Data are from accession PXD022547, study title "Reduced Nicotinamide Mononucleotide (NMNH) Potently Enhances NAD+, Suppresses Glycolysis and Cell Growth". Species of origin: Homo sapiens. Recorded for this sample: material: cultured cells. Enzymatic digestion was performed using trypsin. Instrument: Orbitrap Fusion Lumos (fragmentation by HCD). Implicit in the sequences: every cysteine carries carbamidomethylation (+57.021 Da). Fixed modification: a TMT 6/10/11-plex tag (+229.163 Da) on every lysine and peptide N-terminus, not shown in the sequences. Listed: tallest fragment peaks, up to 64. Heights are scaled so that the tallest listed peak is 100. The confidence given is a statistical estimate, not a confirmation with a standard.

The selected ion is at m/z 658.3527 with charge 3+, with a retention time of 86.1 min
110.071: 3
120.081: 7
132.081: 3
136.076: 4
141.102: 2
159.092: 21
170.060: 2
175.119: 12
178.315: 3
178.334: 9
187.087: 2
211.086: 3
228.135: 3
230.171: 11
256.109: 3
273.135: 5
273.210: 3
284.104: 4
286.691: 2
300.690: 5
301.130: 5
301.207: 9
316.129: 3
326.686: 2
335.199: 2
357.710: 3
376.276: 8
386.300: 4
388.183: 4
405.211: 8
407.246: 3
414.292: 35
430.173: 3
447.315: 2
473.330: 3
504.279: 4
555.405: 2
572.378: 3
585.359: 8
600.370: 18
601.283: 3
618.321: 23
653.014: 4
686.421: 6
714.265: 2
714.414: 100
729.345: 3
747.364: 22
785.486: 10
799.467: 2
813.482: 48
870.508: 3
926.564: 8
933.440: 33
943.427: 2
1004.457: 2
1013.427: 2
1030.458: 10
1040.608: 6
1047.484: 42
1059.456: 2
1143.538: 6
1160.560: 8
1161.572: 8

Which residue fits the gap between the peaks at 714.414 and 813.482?
The spacing of 99.068 matches valine (V), whose residue mass is 99.068.

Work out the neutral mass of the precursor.
That works out to 1972.036 Da: (m/z − 1.00728) × 3.

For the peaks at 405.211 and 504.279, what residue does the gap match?
The residue mass of valine (V) is 99.068, which matches the gap of 99.068.

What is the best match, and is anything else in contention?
{"AIWNVINWENVTER": "99%"}

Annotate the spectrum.
175.119 -> y1, 405.211 -> y3, 504.279 -> y4, 618.321 -> y5, 747.364 -> y6, 933.440 -> y7, 1047.484 -> y8, 1160.560 -> y9, 301.207 -> b1, 414.292 -> b2, 600.370 -> b3, 714.414 -> b4, 813.482 -> b5, 926.564 -> b6, 1040.608 -> b7, 388.183 -> y3-NH3, 729.345 -> y6-H2O, 1030.458 -> y8-NH3, 1143.538 -> y9-NH3, 273.210 -> a1, 386.300 -> a2, 572.378 -> a3, 686.421 -> a4, 785.486 -> a5, 228.135 -> int. IN, 273.135 -> int. WN-CO, 301.130 -> int. WN, 316.129 -> int. WE, 430.173 -> int. NWE, 159.092 -> imm W, 230.171 -> cleaved tag, 1161.572 -> y9 isotope